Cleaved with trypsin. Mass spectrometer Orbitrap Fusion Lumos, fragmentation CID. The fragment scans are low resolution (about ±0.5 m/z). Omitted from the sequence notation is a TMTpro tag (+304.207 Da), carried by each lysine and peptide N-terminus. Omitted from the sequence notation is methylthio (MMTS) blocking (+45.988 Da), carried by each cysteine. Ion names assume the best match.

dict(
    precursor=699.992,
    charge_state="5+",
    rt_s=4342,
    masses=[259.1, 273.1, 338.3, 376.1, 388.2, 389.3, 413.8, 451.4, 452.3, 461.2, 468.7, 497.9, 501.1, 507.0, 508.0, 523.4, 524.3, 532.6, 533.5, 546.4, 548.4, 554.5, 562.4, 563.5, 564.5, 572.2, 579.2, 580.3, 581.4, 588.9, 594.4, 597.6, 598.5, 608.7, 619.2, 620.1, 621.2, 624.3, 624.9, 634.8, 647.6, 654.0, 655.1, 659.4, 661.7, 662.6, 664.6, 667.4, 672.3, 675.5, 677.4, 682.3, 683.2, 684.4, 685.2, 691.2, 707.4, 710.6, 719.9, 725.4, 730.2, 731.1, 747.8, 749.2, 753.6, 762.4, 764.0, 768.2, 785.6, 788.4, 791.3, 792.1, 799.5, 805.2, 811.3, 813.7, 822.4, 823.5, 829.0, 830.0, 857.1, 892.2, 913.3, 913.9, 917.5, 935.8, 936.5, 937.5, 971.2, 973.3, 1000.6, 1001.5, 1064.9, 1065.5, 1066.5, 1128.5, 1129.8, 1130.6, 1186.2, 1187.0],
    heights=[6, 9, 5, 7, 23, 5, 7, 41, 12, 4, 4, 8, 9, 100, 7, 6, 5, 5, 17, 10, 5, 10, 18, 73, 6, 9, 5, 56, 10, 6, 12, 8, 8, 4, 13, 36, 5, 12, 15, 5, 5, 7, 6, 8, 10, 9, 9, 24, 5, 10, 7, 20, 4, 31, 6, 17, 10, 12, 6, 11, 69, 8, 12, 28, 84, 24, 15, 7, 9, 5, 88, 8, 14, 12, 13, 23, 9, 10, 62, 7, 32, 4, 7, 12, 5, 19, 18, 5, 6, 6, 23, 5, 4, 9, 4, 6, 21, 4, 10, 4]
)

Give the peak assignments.
mz,ion
507.0,y3++
563.5,y4++
580.3,y2
451.4,y1
620.1,y5++
684.4,y6++
749.2,y7++
813.7,y8++
1000.6,b12++
1129.8,b14++
562.4,y2-H2O
811.3,y12+++
594.4,b3
725.4,y10+++
1186.2,b15++
581.4,y2 iso1
707.4,b4
1065.5,b7
822.4,b5
523.4,b2
1066.5,b7 iso1

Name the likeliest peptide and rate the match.
FAALDNEEEDKEEEIIKEK
Match confidence: 0.99